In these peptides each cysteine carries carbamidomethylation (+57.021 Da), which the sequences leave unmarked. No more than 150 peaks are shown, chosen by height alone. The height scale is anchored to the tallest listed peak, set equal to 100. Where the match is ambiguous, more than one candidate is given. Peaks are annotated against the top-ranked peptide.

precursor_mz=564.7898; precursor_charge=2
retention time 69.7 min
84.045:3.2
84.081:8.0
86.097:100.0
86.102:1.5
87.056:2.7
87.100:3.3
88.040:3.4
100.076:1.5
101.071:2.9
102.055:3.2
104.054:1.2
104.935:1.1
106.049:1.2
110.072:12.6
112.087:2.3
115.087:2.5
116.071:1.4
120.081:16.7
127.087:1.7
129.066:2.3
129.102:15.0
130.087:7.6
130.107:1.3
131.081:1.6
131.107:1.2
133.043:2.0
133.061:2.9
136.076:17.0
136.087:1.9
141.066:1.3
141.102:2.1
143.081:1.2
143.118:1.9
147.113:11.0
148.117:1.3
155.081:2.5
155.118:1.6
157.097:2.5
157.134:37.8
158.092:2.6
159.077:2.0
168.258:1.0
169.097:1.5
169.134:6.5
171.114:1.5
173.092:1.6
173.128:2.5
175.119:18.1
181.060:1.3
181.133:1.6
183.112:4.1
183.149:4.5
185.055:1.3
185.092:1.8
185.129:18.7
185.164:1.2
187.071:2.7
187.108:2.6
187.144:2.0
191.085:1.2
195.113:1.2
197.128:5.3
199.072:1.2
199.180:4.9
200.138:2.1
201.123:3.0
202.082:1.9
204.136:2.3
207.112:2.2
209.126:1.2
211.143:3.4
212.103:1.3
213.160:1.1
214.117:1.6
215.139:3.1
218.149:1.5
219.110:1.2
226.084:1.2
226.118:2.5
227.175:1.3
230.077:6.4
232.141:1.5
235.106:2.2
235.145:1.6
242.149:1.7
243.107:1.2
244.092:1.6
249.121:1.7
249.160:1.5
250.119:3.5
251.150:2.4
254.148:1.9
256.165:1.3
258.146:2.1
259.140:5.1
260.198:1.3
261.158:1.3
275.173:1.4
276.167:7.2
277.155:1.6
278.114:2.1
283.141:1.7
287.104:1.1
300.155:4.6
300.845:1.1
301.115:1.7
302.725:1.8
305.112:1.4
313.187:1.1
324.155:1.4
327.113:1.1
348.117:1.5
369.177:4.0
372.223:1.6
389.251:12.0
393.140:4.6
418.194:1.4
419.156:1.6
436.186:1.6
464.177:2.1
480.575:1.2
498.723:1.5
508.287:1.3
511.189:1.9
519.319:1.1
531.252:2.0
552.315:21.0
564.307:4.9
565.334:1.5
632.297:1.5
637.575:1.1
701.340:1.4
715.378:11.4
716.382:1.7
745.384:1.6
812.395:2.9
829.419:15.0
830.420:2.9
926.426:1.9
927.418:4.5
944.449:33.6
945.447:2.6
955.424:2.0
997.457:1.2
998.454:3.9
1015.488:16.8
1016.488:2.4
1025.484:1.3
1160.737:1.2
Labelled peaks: y1 (175.119) | y2 (276.167) | y3 (389.251) | y4 (552.315) | y5 (715.378) | y6 (829.419) | y7 (944.449) | y8 (1015.488) | b2 (185.129) | b3 (300.155) | y1-NH3 (158.092) | y2-NH3 (259.140) | y3-NH3 (372.223) | y6-NH3 (812.395) | y7-NH3 (927.418) | y8-NH3 (998.454) | a2 (157.134) | int AD-CO (159.077) | int AD (187.071) | int LT-CO (187.144) | int LT-H2O (197.128) | int DN-CO (202.082) | int LT (215.139) | int DN (230.077) | int YL-CO (249.160) | int NY-CO (250.119) | int YL (277.155) | int NY (278.114) | int ADN (301.115) | int DNY (393.140) | int ADNY (464.177) | imm. L/I (86.097) | imm. N (87.056) | imm. D (88.040) | imm. R-NH3 (112.087) | imm. Y (136.076) | imm. L/I 13C (87.100) | y5 13C (716.382) | y6 13C (830.420) | y7 13C (945.447) | y8 13C (1016.488)
Candidate peptides:
1) LADNYYLTR (prob. 99%)
Modified residues: none
Chemical formula: C51H77N13O16
Calculated monoisotopic mass: 1127.5611 Da
Mass error: +3.5 ppm
Share of listed intensity explained: 60%
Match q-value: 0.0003
Species: Caenorhabditis elegans
Residues whose order the peaks leave open: none

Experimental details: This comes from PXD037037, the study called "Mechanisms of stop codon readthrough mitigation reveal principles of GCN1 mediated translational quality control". The study's record names Caenorhabditis elegans and Homo sapiens. The proteins were cleaved with trypsin. Spectra were recorded on Q Exactive HF using HCD fragmentation.